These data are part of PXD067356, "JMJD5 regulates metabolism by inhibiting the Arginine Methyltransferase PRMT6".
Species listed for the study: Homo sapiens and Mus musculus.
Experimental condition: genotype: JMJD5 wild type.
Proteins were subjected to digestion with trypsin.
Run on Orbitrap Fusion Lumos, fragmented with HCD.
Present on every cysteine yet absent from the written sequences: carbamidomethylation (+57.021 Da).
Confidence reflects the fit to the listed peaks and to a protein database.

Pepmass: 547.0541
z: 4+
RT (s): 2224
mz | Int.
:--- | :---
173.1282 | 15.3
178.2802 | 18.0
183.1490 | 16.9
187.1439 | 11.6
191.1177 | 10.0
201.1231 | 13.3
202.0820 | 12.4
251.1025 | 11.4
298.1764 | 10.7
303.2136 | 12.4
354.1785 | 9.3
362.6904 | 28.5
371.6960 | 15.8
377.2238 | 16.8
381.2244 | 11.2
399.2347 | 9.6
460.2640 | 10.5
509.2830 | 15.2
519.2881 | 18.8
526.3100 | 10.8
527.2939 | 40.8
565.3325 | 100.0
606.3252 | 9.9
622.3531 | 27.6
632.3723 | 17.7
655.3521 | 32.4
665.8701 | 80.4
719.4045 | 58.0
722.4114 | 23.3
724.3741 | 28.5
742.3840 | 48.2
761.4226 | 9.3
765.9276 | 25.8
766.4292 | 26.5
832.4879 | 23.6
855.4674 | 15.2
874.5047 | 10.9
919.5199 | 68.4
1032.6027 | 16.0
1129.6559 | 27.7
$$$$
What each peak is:
303.2136 y2
519.2881 y4
632.3723 y5
719.4045 y6
832.4879 y7
919.5199 y8
460.2640 y8(2+)
1032.6027 y9
1129.6559 y10
565.3325 y10(2+)
377.2238 y10(3+)
622.3531 y11(2+)
665.8701 y12(2+)
722.4114 y13(2+)
765.9276 y14(2+)
399.2347 b3
527.2939 b4
655.3521 b5
742.3840 b6
371.6960 b6(2+)
855.4674 b7
381.2244 b3-H2O
191.1177 b3-H2O(2+)
509.2830 b4-H2O
724.3741 b6-H2O
362.6904 b6-H2O(2+)
173.1282 internal SL-CO
201.1231 internal SL
202.0820 internal SN
298.1764 internal PLS
526.3100 internal RIQQ
766.4292 y14(2+) 13C
Best candidate: ERIQQSLSNPLSISLTDRK [0.99]
Modifications: none
Formula: C92H161N29O32
Monoisotopic mass: 2184.1862 Da
Precursor error: +0.5 ppm
Backbone bonds with an ion: 14 of 18
Protein match: Outer kinetochore KNL1 complex subunit KNL1 (KNL1, Q8NG31)
Protein positions: 571-589
Observed mass: 2184.187 Da
Residues whose order the peaks leave open: E1-I3, T16-D17, R18-K19